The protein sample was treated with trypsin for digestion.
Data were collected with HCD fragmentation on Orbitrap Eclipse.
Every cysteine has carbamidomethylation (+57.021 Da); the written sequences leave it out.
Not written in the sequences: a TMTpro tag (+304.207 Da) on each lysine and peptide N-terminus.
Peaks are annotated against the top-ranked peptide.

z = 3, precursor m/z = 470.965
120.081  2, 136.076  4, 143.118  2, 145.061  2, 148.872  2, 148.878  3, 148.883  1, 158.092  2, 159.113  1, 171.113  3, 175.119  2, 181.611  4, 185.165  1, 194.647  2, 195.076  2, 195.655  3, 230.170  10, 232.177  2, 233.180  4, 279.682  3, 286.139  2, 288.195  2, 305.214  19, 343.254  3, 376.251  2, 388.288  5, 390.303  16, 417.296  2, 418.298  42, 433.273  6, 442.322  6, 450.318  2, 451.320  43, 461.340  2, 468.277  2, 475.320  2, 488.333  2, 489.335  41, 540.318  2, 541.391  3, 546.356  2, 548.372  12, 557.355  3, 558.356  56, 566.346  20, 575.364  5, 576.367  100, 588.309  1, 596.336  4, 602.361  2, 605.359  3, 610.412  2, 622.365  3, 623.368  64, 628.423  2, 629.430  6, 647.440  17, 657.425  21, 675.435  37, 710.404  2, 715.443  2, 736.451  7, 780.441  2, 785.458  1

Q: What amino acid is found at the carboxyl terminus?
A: Lysine, K.

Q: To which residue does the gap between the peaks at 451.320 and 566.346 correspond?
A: The peaks are 115.026 apart, matching aspartate (D) with residue mass 115.027.

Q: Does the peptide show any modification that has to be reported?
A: Modifications to report: none.

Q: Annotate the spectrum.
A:
143.118 → internal LG-CO
171.113 → internal LG
286.139 → internal LGD
305.214 → intact tag
390.303 → a1
418.298 → b1
451.320 → y1
461.340 → a2
489.335 → b2
548.372 → a3
558.356 → b3-H2O
566.346 → y2
576.367 → b3
605.359 → y3-H2O
623.368 → y3
647.440 → a4
657.425 → b4-H2O
675.435 → b4
736.451 → y4

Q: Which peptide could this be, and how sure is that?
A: IASVLGDK, confident, 99%